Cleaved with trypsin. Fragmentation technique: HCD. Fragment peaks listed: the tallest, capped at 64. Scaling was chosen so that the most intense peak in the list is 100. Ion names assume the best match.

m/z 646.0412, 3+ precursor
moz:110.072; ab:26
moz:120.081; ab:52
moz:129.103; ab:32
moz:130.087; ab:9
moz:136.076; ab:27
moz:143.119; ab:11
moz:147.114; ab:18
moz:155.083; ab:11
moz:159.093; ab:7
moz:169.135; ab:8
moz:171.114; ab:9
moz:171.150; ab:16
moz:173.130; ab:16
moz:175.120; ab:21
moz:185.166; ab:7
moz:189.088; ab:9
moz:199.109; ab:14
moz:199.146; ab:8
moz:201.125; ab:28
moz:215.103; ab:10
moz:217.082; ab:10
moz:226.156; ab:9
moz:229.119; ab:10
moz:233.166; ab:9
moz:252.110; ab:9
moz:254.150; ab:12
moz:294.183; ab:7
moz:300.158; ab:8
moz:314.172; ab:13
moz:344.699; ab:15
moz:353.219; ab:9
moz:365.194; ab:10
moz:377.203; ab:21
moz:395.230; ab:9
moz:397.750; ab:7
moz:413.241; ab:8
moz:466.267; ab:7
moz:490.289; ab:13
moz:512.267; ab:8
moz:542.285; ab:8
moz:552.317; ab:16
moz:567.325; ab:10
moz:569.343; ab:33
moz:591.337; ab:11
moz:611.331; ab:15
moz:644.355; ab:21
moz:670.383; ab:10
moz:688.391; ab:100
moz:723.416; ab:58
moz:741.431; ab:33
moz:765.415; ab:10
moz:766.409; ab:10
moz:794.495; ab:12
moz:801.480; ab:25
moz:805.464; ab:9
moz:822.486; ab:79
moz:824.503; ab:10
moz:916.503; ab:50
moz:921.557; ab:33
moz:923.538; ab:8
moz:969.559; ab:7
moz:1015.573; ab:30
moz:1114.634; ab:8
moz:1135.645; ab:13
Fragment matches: [(688.391, "y6"), (822.486, "b8"), (723.416, "b7"), (916.503, "y8"), (569.343, "b5"), (921.557, "b9"), (129.103, "y1-H2O"), (1015.573, "y9"), (201.125, "internal-DL-CO"), (801.480, "y7"), (377.203, "y3"), (147.114, "y1"), (171.150, "internal-VV-CO"), (552.317, "b5-NH3"), (344.699, "y6++"), (199.109, "internal-PT"), (490.289, "y4"), (1135.645, "b11"), (314.172, "internal-VVD"), (254.150, "internal-PGV"), (794.495, "a8"), (591.337, "y5"), (155.083, "internal-PG"), (670.383, "y6-H2O"), (229.119, "internal-DL"), (215.103, "internal-VD"), (805.464, "b8-NH3"), (130.087, "y1-NH3"), (171.114, "internal-PT-CO"), (353.219, "internal-PGVV"), (199.146, "internal-VV"), (1114.634, "y10"), (413.241, "internal-VVVD"), (542.285, "internal-PTLTE")]
First choice: KNVNLPGVVVDLPTLTEK (near certain)
Mods: none; Precursor mass error: -1.2 ppm; Bonds covered: 11 of 17; Order taken from the database: K1-L5, P6-G7, T16-E17